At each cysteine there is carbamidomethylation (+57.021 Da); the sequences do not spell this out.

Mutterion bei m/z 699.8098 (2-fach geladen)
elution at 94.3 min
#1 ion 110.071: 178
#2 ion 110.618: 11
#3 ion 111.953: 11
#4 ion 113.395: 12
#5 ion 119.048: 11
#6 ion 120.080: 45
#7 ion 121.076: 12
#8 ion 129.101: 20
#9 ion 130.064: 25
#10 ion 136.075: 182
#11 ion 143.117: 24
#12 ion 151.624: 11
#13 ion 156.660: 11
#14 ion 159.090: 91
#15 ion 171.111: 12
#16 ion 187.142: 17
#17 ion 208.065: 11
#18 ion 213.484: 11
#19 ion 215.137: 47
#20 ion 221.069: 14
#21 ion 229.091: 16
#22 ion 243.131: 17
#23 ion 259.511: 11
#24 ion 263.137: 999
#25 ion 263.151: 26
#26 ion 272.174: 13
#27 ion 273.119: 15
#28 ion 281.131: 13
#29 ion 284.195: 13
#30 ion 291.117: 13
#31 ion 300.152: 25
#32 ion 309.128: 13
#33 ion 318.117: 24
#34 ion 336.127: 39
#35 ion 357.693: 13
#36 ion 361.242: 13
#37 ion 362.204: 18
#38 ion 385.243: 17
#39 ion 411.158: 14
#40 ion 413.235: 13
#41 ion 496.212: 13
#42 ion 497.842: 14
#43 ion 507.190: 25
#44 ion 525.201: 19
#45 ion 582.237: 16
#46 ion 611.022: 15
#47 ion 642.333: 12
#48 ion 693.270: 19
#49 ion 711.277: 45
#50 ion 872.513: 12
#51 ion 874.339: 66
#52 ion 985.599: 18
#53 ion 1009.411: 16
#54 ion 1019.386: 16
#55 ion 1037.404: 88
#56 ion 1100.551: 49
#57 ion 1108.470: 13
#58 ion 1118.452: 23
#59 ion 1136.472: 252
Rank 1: ESHGNWYYVPF
Confidence: 99%
PTMs: none
Bond coverage: 6 of 10
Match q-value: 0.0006
Observed mass: 1397.605 Da
Specificity: one end was not made by the enzyme
Residues the ladder does not order: E1-G4, P10-F11
Assigned peaks:
mz,ion
263.14,y2+
1136.47,b9+
136.08,imm(Y)
110.07,imm(H)
159.09,imm(W)
1037.40,b8+
874.34,b7+
120.08,imm(F)
711.28,b6+
336.13,b3-H2O+
507.19,b5-H2O+
1118.45,b9-H2O+
525.20,b5+
693.27,b6-H2O+
362.20,y3+
1019.39,b8-H2O+
1009.41,a8+
411.16,b4+
309.13,HGN internal
1108.47,a9+

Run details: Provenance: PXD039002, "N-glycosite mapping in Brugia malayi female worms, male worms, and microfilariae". The biological source of the sample is Brugia malayi. Digestion: trypsin. Note that the data were acquired on Q Exactive with HCD fragmentation.